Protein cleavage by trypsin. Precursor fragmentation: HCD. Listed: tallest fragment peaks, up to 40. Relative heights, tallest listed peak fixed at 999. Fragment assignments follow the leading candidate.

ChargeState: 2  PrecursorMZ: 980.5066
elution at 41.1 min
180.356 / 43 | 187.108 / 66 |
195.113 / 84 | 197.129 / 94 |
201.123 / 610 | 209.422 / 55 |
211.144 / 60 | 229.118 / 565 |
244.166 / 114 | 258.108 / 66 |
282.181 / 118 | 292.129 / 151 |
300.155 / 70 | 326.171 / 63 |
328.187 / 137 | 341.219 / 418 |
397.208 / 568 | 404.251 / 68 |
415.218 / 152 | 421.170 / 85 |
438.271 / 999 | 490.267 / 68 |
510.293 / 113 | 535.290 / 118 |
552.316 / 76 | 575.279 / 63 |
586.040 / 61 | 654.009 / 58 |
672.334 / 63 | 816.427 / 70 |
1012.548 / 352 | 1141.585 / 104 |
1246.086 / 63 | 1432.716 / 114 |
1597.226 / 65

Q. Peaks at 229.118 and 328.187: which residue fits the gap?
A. Here the gap is 99.069, a match for valine (V) with its residue mass of 99.068.

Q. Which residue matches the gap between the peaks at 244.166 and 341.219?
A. The gap equals 97.053 and corresponds to proline (P), which has a residue mass of 97.053.

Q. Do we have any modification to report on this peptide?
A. No, nothing to report.

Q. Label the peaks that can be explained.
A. [(244.166, "y2"), (341.219, "y3"), (438.271, "y4"), (552.316, "y5"), (816.427, "y7"), (1012.548, "y9"), (1141.585, "y10"), (1432.716, "y12"), (229.118, "b2"), (328.187, "b3"), (415.218, "b4"), (535.290, "y5-NH3"), (397.208, "b4-H2O"), (510.293, "b5-H2O"), (201.123, "a2"), (187.108, "internal VS"), (195.113, "internal PP"), (197.129, "internal PV"), (258.108, "internal QE"), (292.129, "internal YQ"), (326.171, "internal EPV"), (421.170, "internal YQE"), (575.279, "internal PVTYN"), (672.334, "internal PVTYNP")]

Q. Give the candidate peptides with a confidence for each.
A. DIVSIYQEPVTYNPPPK (99%)

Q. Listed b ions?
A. b2, b3 and b4.

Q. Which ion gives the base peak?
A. The peak at m/z 438.271 is the ion y4, which here means the last 4 residues (PPPK), charge 1+.

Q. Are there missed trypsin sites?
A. No missed sites.